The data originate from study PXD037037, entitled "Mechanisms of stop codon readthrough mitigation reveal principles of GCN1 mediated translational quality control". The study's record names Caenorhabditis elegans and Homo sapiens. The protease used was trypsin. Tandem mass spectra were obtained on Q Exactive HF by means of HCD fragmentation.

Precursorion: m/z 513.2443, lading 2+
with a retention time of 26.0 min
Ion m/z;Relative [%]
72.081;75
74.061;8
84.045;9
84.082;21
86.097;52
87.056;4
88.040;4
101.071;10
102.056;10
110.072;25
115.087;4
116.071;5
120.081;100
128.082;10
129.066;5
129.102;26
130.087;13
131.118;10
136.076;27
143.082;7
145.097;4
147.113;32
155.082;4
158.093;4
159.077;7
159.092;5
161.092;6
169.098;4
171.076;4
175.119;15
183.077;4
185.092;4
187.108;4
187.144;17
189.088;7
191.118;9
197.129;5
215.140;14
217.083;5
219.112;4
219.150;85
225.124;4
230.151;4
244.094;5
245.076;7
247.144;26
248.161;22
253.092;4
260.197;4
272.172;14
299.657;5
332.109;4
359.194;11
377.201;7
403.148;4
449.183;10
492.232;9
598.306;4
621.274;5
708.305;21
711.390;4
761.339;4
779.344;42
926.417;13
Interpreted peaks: 147.11 [y1] | 248.16 [y2] | 377.20 [y3] | 492.23 [y4] | 621.27 [y5] | 708.31 [y6] | 779.34 [y7] | 926.42 [y8] | 247.14 [b2] | 129.10 [y1-H2O] | 130.09 [y1-NH3] | 230.15 [y2-H2O] | 359.19 [y3-H2O] | 761.34 [y7-H2O] | 219.15 [a2] | 159.08 [internal AS] | 189.09 [internal SE-CO] | 191.12 [internal FA-CO] | 217.08 [internal SE] | 219.11 [internal FA] | 245.08 [internal ED] | 332.11 [internal SED] | 403.15 [internal ASED] | 72.08 [immonium V] | 74.06 [immonium T] | 84.05 [immonium E-H2O] | 84.08 [immonium K-NH3] | 88.04 [immonium D] | 102.06 [immonium E] | 120.08 [immonium F]
Top candidate: VFASEDETK
Confidence: firm, 99%
Error: +2.7 ppm
Matched intensity: 66%
Backbone bonds with an ion: 8 of 8
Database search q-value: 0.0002
Protein: WD_REPEATS_REGION domain-containing protein (CELE_F46C5.9, G5EFD7)
Taxon: Caenorhabditis elegans